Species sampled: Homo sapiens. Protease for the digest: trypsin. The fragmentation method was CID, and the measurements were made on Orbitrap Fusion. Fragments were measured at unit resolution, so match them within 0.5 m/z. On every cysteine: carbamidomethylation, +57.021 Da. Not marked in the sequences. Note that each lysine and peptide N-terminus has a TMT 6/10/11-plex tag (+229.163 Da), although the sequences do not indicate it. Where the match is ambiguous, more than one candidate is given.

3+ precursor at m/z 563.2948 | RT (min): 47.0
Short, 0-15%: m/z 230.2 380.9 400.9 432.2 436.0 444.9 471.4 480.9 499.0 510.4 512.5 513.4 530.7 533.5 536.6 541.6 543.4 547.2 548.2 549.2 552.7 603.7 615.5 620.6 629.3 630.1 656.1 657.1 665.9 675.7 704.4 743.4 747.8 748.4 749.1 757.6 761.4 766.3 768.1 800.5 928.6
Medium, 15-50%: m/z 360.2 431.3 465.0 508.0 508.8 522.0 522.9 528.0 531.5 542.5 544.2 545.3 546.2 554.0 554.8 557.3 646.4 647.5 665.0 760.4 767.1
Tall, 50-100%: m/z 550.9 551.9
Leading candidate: LQGSGQQNSQAGQR 99%
Molecular formula: C64[13C]4H115N24[15N]O25 | Bonds covered: 8 of 13 | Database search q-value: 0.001 | Source protein: Mitogen-activated protein kinase kinase kinase kinase 4 (MAP4K4, O95819) | Residues: 641-654 | Organism: Homo sapiens | Precursor neutral mass: 1686.863 Da | Specificity: one end was not made by the enzyme
Fragment ions: 360.2 (y3), 431.3 (y4), 646.4 (y6), 760.4 (y7), 380.9 (y7 2+), 444.9 (y8 2+), 471.4 (b2), 615.5 (b4), 800.5 (b6), 928.6 (b7), 465.0 (b7 2+), 522.0 (b8 2+), 665.0 (b11 2+), 757.6 (b13 2+), 743.4 (y7-NH3), 510.4 (b3-H2O), 656.1 (b11-H2O 2+), 748.4 (b13-H2O 2+), 629.3 (b10 2+ or y6-NH3), 557.3 (prec-H2O 3+), 432.2 (y4 M+1), 761.4 (y7 M+1)